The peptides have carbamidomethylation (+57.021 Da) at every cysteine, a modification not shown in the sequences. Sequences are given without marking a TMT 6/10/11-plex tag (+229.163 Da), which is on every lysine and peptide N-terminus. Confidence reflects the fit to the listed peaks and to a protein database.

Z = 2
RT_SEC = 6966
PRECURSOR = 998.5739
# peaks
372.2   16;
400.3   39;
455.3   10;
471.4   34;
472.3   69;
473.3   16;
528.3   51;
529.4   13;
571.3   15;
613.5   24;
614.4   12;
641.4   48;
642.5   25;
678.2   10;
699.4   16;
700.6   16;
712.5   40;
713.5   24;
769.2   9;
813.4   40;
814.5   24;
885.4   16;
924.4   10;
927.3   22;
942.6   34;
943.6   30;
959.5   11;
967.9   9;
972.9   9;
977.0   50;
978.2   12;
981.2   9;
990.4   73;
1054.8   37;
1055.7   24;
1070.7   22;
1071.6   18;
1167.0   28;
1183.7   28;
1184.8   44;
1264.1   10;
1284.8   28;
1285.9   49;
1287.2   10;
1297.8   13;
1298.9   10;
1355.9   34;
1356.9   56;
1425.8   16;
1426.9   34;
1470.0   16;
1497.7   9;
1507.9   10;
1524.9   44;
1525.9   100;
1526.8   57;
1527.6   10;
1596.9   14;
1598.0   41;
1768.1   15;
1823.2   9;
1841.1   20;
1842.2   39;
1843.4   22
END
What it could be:
- GLAGLATEQINGAVPTVR, near certain, 99%
PTMs: only the fixed ones
Molecular formula: C84[13C]4H151N24[15N]O27
Theoretical neutral mass: 1995.1316 Da
Precursor mass error: +0.8 ppm
Share of listed intensity explained: 56%
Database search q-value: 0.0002
Peak assignments:
* 472.3 = y4+
* 571.3 = y5+
* 699.4 = y7+
* 813.4 = y8+
* 1054.8 = y10+
* 1284.8 = y12+
* 1355.9 = y13+
* 1525.9 = y15+
* 1596.9 = y16+
* 400.3 = b2+
* 471.4 = b3+
* 641.4 = b5+
* 712.5 = b6+
* 942.6 = b8+
* 1070.7 = b9+
* 1297.8 = b11+
* 1425.8 = b13+
* 1524.9 = b14+
* 455.3 = y4-NH3+
* 372.2 = a2+
* 613.5 = a5+
* 528.3 = b4+ or y10++
* 1183.7 = y11+ or b10+
* 1507.9 = b14-NH3+ or y15-H2O+
* 473.3 = y4+ 13C
* 713.5 = b6+ 13C
* 814.5 = y8+ 13C
* 1055.7 = y10+ 13C
* 1071.6 = b9+ 13C
* 1298.9 = b11+ 13C
* 1526.8 = y15+ 13C

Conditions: The sample is from Paratrimastix pyriformis. The sample: material: cells; tmt channels: differential centrifugation subcellular fractions (LOPIT). Proteolytic enzyme: trypsin. Instrument used: Orbitrap Fusion. Fragmentation used: CID. Fragment masses are of low resolution, good to about 0.5 m/z.